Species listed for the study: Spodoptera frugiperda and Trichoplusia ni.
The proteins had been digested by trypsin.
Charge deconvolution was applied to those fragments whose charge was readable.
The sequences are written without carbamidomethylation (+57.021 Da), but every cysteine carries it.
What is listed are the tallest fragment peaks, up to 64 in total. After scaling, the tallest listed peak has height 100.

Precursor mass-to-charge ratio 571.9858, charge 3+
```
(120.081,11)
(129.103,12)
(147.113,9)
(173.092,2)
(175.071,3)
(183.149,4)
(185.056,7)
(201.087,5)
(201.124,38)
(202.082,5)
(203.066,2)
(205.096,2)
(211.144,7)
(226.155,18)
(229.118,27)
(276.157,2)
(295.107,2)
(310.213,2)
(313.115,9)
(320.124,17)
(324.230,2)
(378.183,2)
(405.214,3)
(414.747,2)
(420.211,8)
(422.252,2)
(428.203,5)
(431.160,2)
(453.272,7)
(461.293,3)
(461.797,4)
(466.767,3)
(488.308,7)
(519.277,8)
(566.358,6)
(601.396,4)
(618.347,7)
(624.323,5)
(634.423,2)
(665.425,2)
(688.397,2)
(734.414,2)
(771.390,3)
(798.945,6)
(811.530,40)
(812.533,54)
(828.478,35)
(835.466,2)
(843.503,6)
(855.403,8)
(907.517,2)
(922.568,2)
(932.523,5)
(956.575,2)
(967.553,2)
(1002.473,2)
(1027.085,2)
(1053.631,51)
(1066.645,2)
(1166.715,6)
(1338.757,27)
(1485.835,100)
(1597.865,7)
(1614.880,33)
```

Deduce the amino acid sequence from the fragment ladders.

The precursor, m/z 571.9858 with charge state 3+, has neutral mass 1712.936 Da.

The y series goes from the C-terminus, and its starting value is water plus a proton (19.018):
y1 147.113: +128.095 = K
y2 276.157: +129.044 = E
y4 420.211: +144.054 = a gap that fits G + S (order open)
y5 519.277: +99.066 = V
y6 618.347: +99.070 = V
y8 828.478: +210.131 = a gap that fits L/I + P (order open)
y9 956.575: +128.097 = K
y10 1053.631: +97.056 = P
y11 1166.715: +113.084 = L/I
y13 1338.757: +172.042 = a gap that fits D + G (order open)
y14 1485.835: +147.078 = F
y15 1614.880: +129.045 = E
The last y ion falls 99.06 short of MH+, which corresponds to V

Sequence with mass gaps: VEF<gap 172.042>LPK<gap 210.131>VV<gap 144.054>EK. L is written for L/I.

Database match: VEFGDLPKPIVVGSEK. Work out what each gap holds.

The gap of 172.042 is GD, calculated 172.048.
The gap of 210.131 is PI, calculated 210.137.
The gap of 144.054 is GS, calculated 144.053.
Whole peptide: calculated 1712.935 Da, measured 1712.936.

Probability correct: 0.99
Ion assignments:
y14	1485.84
y10	1053.63
a2	201.12
y8	828.48
y15	1614.88
y13	1338.76
b2	229.12
int(PK)	226.16
int(FGD)	320.12
y1-H2O	129.10
imm F	120.08
y1	147.11
y5	519.28
y4	420.21
y6	618.35
int(LP)	211.14
y15-NH3	1597.87
y11	1166.72
y15-H2O++	798.95
int(LP-CO)	183.15
y9	956.58
y3-H2O++	173.09
int(FG)	205.10
y8++	414.75
y2	276.16
y14-H2O++	734.41
int(PIV)	310.21